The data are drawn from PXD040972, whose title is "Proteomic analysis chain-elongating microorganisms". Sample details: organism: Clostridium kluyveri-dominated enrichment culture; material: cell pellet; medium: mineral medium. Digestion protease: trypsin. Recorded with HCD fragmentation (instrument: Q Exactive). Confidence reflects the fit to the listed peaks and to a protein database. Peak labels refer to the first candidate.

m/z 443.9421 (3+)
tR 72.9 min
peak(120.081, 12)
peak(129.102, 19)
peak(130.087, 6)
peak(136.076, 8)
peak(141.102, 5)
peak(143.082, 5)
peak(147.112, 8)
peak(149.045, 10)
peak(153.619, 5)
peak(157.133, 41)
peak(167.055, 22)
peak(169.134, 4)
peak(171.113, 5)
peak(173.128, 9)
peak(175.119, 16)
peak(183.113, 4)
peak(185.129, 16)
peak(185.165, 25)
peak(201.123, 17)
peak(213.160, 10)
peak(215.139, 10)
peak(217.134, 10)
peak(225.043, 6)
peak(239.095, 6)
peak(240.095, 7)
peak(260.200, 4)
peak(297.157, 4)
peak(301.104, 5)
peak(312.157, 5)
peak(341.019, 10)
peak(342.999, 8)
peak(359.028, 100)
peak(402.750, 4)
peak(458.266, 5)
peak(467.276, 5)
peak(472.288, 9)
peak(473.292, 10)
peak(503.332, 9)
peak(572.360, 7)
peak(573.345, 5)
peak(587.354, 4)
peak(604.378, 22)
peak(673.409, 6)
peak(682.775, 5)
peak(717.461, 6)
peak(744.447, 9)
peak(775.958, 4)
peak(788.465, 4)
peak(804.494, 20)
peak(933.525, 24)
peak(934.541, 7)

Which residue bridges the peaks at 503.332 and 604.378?
For a gap of 101.046, the match is threonine (T), with residue mass 101.048.

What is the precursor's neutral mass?
1328.804 Da, i.e. (m/z − 1.00728) × 3.

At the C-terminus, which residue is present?
Arginine, written R.

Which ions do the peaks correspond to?
175.119 y_1 | 503.332 y_4 | 604.378 y_5 | 717.461 y_6 | 804.494 y_7 | 402.750 y_7 2+ | 467.276 y_8 2+ | 573.345 y_10 2+ | 185.129 b_2 | 587.354 y_5-NH3 | 458.266 y_8-H2O 2+ | 157.133 a_2

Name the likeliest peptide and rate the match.
AIVLESLTSIKR (almost certain)

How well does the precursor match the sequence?
The theoretical m/z is 443.9415, which gives an error of +1.3 ppm.

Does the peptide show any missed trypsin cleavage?
Yes, 1: after K11.

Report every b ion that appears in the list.
b2.

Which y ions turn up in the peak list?
y1, y4, y5, y6, y7, y8 and y10.